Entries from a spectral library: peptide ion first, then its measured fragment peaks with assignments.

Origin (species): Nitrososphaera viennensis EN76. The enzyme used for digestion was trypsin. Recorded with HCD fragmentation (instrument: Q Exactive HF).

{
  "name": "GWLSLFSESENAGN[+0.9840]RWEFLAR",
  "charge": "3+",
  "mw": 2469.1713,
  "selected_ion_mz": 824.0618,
  "mzs": [120.080,130.065,132.080,159.091,173.128,175.118,187.086,199.086,201.123,216.112,229.129,233.164,240.133,244.107,296.196,312.170,357.191,381.191,409.184,425.253,426.212,444.222,489.267,506.306,511.301,523.777,529.309,537.775,538.275,539.296,546.780,557.307,575.292,610.810,667.832,704.376,732.352,775.868,818.393,821.427,831.383,831.885,840.390,875.402,883.417,883.906,948.433,948.933,956.954,957.440,960.503,977.528,1005.478,1013.981,1048.492,1048.991,1057.012,1057.498,1075.535,1105.033,1114.039,1132.551,1203.590,1317.630],
  "intensities": [79,71,188,103,67,140,132,25,104,319,22,23,48,998,55,58,141,26,24,22,147,101,150,68,34,27,32,23,23,50,39,31,29,29,88,20,43,210,26,57,24,28,138,31,22,654,50,68,30,999,24,67,23,328,65,93,27,947,26,31,329,49,24,25],
  "ion": ["immonium F","","","immonium W","LS-CO internal","y1","","","LS internal","a2","y2-NH3","","","b2","","","b3","","","","b4-H2O","b4","y7++","y4","","","a5","y8-H2O++","y8-H2O++ iso1","b5-H2O","y8++","b5","y9++","y10++","y11++","b6","y12++","y13++","parent-NH3+++","y6","y14-H2O++","y14-H2O++ iso1","y14++","","","y15++","y16-H2O++","y16-NH3++","","y16++","y7-NH3","y7","","y17++","y18-H2O++","y18-NH3++","","y18++","y8-NH3","y19-H2O++","y19++","y9-NH3","y10-NH3","y11-NH3"]
}
Match probability: 0.99